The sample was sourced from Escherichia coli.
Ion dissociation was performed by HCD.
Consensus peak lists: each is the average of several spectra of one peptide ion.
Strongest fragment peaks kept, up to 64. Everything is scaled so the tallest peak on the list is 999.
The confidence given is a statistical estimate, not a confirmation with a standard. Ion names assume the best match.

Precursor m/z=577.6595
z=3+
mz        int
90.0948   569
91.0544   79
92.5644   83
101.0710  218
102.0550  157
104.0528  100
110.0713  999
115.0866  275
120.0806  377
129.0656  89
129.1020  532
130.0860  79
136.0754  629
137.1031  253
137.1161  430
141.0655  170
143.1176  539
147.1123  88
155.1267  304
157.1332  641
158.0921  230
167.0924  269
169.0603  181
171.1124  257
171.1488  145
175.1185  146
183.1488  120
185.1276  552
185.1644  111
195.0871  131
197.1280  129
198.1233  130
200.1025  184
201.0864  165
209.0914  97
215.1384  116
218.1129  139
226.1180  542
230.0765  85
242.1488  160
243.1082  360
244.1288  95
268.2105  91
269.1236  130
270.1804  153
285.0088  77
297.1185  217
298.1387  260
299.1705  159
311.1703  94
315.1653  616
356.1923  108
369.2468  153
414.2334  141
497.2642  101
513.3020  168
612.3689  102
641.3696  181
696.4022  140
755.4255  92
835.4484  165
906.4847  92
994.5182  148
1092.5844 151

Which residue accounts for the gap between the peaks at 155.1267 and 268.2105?
Delta = 113.0838; match: leucine or isoleucine (L/I) (residue mass 113.0841).

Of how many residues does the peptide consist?
It contains 18 residues.

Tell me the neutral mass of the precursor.
The neutral mass is 1729.957 Da, from (m/z − 1.00728) × 3.

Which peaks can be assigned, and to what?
{"110.0713": "H immonium", "137.1161": "y1-H2O", "155.1267": "y1", "157.1332": "a2", "185.1276": "b2", "242.1488": "int(AGI)", "243.1082": "int(NAG)", "268.2105": "y2", "270.1804": "int(GIV)", "299.1705": "b3", "315.1653": "int(VSAG)", "356.1923": "int(NAGI)", "369.2468": "int(GIVV)", "497.2642": "y10++", "641.3696": "y6", "835.4484": "y8", "906.4847": "y9", "1092.5844": "y11"}

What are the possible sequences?
LANAGIVVSAGHSNATLK[+8.0142]
Est. probability: 0.99